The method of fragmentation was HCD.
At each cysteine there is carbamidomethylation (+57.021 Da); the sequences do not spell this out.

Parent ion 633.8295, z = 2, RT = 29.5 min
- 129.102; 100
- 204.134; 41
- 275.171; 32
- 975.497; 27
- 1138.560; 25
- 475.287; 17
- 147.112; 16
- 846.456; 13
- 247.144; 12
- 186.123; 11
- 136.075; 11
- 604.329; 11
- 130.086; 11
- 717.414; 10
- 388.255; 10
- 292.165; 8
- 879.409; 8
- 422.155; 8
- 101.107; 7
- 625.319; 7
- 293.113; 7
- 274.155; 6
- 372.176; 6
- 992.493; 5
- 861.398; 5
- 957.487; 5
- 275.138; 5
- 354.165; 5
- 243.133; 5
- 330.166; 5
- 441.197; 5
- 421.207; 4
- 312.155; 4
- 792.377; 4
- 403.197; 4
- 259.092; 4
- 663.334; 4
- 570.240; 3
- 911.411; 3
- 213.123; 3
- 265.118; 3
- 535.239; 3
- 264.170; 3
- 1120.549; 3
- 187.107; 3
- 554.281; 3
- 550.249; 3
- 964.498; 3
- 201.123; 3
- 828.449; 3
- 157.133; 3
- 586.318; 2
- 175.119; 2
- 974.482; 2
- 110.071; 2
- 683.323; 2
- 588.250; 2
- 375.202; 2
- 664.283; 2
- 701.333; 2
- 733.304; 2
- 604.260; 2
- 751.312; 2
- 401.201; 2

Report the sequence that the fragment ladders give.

The precursor appears at m/z 633.8295 with charge 2+; its neutral mass is 1265.644 Da.

The y series goes from the C-terminus, and its starting value is water plus a proton (19.018):
y1 147.112: +128.094 = K
y2 204.134: +57.022 = G
y3 275.171: +71.037 = A
y4 388.255: +113.084 = L/I
y5 475.287: +87.032 = S
y6 604.329: +129.042 = a gap consistent with E
y7 717.414: +113.085 = L/I
y8 846.456: +129.042 = E
y9 975.497: +129.041 = E
y10 1138.560: +163.063 = Y
Gap between the last y ion and the whole peptide (MH+): 128.09 = K

The b ions, taken from the N-terminus, build up from a proton (1.007):
b2 292.165: +291.158 = a gap that fits K + Y (order open)
b3 421.207: +129.042 = E
b4 550.249: +129.042 = E
b5 663.334: +113.085 = L/I
b6 792.377: +129.043 = a gap consistent with E
b7 879.409: +87.032 = S
b8 992.493: +113.084 = L/I
b(n) 1120.549: +128.056 = a gap that fits Q, or A + G (order open)
The gap from the last b ion to the whole peptide (MH+, less water) is 128.09, which corresponds to K

These singly charged ions give only part of the sequence: KYEEL{129.043}SLAGK. Each L may be isoleucine.

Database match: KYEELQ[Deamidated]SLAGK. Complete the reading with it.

- Q[Deamidated]: calculated 129.043, observed 129.043
Its calculated mass is 1265.650 Da, and the precursor gives 1265.644.

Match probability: 0.99
Peak identities: a1 101.107, y1-H2O 129.102, y1-NH3 130.086, Imm-Y 136.075, y1 147.112, y2-H2O 186.123, y2-NH3 187.107, internal-SL 201.123, y2 204.134, internal-EL 243.133, internal-EE 259.092, a2 264.170, internal-YE-CO 265.118, b2-H2O 274.155, b2-NH3 275.138, y3 275.171, b2 292.165, internal-YE 293.113, internal-LQ[Deamidated]S-H2O 312.155, internal-LQ[Deamidated]S 330.166, internal-EEL-H2O 354.165, internal-EEL 372.176, y4 388.255, internal-Q[Deamidated]SLA 401.201, b3-H2O 403.197, b3 421.207, internal-YEE 422.155, y5 475.287, internal-YEEL 535.239, b4 550.249, y6-H2O 586.318, y6 604.329, prec-NH3^2 625.319, b5 663.334, y7 717.414, b6 792.377, y8-H2O 828.449, y8 846.456, b7-H2O 861.398, b7 879.409, y9-H2O 957.487, a8 964.498, b8-H2O 974.482, y9 975.497, b8 992.493, b10 1120.549, y10 1138.560